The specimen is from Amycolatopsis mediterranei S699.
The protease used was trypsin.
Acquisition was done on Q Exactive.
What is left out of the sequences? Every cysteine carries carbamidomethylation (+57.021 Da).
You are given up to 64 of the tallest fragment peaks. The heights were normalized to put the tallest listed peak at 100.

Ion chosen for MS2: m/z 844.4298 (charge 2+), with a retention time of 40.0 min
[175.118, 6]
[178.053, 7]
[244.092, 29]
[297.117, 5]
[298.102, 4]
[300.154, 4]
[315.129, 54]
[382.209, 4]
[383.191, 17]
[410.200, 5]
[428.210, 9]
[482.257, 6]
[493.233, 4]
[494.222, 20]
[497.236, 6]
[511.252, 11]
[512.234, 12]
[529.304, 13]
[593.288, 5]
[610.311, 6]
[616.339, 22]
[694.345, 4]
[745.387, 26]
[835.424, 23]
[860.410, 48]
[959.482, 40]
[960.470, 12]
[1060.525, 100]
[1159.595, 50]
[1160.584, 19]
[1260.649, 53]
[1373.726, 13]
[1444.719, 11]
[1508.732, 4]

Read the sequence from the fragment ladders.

The precursor, m/z 844.4298 with charge state 2+, has neutral mass 1686.845 Da.

Reading from the C-terminal end, the y series starts at water plus a proton (19.018):
y1 175.118: +156.100 = R
y 529.304: +354.186 = a gap (residues unknown)
y 616.339: +87.035 = S
y 745.387: +129.048 = E
y 860.410: +115.023 = D
y 959.482: +99.072 = V
y 1060.525: +101.043 = T
y 1159.595: +99.070 = V
y 1260.649: +101.054 = T
y 1373.726: +113.077 = L/I
Going from the last y ion to the whole peptide (MH+): 314.13 = possibly Q + W (order not shown)

b series | from N-terminus | start H+ (1.007):
b2 244.092: +243.085 = possibly D + Q, or E + N, or G + W (order not shown)
b3 315.129: +71.037 = A
b4 428.210: +113.081 = L/I

Putting the steps together: (243.085 Da)ALTVTVDES(354.186 Da)R. This is not a full sequence. Read L as L or I.

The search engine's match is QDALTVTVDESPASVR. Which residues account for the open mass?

243.085 = QD (calculated 243.086)
354.186 = PASV (calculated 354.190)
Its calculated mass is 1686.842 Da, and the precursor gives 1686.845.

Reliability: 0.99
Labelled peaks:
  175.12 y(1)
  529.30 y(5)
  616.34 y(6)
  745.39 y(7)
  860.41 y(8)
  959.48 y(9)
  1060.53 y(10)
  1159.60 y(11)
  1260.65 y(12)
  1373.73 y(13)
  244.09 b(2)
  315.13 b(3)
  428.21 b(4)
  297.12 b(3)-18
  298.10 b(3)-17
  410.20 b(4)-18
  511.25 b(5)-18
  512.23 b(5)-17
  835.42 parent-18^2
  300.15 internal DAL